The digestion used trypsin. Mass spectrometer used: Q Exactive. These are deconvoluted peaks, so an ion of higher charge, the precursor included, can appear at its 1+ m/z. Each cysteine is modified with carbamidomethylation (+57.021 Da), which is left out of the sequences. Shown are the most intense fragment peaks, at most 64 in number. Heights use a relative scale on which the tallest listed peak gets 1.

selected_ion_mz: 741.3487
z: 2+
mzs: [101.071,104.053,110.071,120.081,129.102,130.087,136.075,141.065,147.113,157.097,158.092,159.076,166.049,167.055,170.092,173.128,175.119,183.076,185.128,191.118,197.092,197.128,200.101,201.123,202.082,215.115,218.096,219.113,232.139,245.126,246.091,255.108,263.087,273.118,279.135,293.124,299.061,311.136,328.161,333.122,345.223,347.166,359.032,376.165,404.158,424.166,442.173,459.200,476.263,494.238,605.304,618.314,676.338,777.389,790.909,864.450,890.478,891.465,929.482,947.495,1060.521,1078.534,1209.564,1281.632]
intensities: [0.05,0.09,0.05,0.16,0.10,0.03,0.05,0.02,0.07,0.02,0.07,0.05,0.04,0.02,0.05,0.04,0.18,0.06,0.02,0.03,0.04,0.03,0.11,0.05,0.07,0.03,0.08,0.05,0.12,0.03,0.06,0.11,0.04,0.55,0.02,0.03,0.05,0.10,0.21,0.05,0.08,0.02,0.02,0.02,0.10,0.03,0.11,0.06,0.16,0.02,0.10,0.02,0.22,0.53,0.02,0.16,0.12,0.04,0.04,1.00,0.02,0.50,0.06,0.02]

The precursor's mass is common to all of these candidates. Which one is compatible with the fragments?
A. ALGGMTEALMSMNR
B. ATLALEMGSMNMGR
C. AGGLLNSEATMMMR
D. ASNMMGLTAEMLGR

Candidate D. Totals of matched b and y ions: 2 for A, 2 for B, 1 for C and 14 for D.

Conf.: very high, 99%
Peak annotations: 104.05 -> M immonium | 141.07 -> b2-H2O | 158.09 -> y1-NH3 | 159.08 -> b2 | 175.12 -> y1 | 202.08 -> internal-SN | 215.12 -> y2-NH3 | 218.10 -> internal-NM-CO | 232.14 -> y2 | 245.13 -> a3 | 246.09 -> internal-NM | 255.11 -> b3-H2O | 263.09 -> internal-MM | 273.12 -> b3 | 333.12 -> internal-SNM | 345.22 -> y3 | 376.17 -> a4 | 404.16 -> b4 | 476.26 -> y4 | 605.30 -> y5 | 676.34 -> y6 | 777.39 -> y7 | 890.48 -> y8 | 929.48 -> y9-H2O | 947.50 -> y9 | 1060.52 -> y10-H2O | 1078.53 -> y10 | 1209.56 -> y11